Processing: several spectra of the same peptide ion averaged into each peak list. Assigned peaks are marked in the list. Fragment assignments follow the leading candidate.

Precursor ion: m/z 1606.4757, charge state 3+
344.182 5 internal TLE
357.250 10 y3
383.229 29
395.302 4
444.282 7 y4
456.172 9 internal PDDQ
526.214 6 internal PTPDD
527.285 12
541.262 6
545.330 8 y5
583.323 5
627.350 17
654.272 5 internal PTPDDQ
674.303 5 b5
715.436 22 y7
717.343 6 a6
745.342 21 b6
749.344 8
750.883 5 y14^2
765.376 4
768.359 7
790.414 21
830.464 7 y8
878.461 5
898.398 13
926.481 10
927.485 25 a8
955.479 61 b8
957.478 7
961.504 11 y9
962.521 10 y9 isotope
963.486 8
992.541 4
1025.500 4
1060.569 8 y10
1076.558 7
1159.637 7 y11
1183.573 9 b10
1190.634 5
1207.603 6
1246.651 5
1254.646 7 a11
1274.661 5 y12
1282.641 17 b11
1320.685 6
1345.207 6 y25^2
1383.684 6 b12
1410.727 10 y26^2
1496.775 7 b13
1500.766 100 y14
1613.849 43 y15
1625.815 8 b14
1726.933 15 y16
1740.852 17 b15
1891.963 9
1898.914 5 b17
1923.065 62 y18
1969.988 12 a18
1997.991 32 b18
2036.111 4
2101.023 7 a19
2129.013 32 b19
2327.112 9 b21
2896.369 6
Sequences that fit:
* Q(pyro)RYWGAPIPMVTLEDGTVMPTPDDQLPVILPEDVVMDGITSPIK | 99%
Mods: cyclisation to pyroglutamate on Q1; Calculated monoisotopic mass: 4816.4054 Da; Organism: Escherichia coli; Stretches of unproven order: Q1-G5, P7-I8, P9-M10, G16-T17, P20-T21, P22-L26, P27-V28, P31-E32, G38-I39, P42-K44

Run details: Sample source (organism): Escherichia coli. Tandem mass spectra were obtained by HCD.